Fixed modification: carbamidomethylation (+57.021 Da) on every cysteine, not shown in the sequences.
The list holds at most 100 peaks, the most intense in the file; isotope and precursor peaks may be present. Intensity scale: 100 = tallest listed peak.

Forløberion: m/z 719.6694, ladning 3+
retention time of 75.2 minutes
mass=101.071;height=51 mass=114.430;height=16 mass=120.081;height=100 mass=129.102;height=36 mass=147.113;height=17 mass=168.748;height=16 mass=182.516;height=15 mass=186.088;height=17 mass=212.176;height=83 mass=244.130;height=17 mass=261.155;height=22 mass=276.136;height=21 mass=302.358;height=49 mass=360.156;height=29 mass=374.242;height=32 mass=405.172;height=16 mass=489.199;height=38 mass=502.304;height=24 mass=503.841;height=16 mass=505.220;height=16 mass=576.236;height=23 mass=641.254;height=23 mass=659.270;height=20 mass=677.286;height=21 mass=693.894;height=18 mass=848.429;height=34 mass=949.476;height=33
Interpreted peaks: y1 +K = 147.113, y2 +N = 261.155, y3 +L = 374.242, y4 +Q = 502.304, y7 +SQM = 848.429, y8 +T = 949.476, b3 +PFD = 360.156, b4 +E = 489.199, b5 +S = 576.236, b6 +T = 677.286, y1-18 = 129.102, y2-17 = 244.130, b6-18 = 659.270, int QG = 186.088, int FQ = 276.136, immonium Q = 101.071, immonium F = 120.081
Top candidate: PFDESTFQGAQTSQMQLNK (0.99)
PTMs: none; Chemical formula: C92H141N25O33S; Precursor error: +0.9 ppm; Explained intensity: 67%; Backbone bonds with an ion: 10 of 18; Species: Saccharomyces cerevisiae; Neutral mass: 2155.986 Da; Order taken from the database: P1-D3, F7-Q11, S13-M15

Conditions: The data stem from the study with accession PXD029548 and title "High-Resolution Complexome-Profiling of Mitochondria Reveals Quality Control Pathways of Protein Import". The sample was taken from Saccharomyces cerevisiae. Conditions of this sample: material: isolated mitochondria; extract: digitonin-solubilised protein complexes, blue native gel slice; fraction: gel slice 113. The protease here was trypsin. Acquisition instrument: Orbitrap Exploris 480.